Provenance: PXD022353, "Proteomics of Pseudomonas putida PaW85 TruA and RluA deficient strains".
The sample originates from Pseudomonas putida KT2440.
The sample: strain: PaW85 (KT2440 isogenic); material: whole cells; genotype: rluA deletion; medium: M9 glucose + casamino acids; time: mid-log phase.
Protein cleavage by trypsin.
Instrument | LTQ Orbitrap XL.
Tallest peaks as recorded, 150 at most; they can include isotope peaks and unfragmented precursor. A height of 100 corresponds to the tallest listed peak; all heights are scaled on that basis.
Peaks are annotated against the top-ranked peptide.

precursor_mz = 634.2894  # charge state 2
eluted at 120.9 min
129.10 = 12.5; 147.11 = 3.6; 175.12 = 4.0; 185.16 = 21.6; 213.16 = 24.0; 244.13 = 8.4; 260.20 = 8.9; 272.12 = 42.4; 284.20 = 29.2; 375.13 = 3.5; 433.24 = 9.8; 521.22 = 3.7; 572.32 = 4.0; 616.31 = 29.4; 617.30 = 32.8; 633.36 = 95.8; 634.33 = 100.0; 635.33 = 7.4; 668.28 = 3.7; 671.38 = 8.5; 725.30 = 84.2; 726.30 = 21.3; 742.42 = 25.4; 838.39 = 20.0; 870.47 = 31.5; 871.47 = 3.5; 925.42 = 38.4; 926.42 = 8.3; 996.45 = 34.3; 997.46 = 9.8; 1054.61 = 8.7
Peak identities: 175.12 is y(1) +R, 521.22 is y(4) +GEC[+57.0215], 668.28 is y(5) +F, 725.30 is y(6) +G, 838.39 is y(7) +I, 925.42 is y(8) +S, 996.45 is y(9) +A, 272.12 is b(3) +DGV, 244.13 is a(3), 726.30 is y(6) iso1, 926.42 is y(8) iso1, 997.46 is y(9) iso1
Peptide call: DGVASIGFGEC[+57.0215]R, 0.99
Formula: C52H82N16O19S | Calculated monoisotopic mass: 1266.5663 Da | Mass error: -1.6 ppm | Matched intensity: 38% | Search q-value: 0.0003 | From protein: fumarylacetoacetase (hmgB, Q88E48) | Residues: 412-423 | Taxon: Pseudomonas putida | Neutral mass: 1266.564 Da | Order not fixed by the main ion series: D1-V3, G9-C11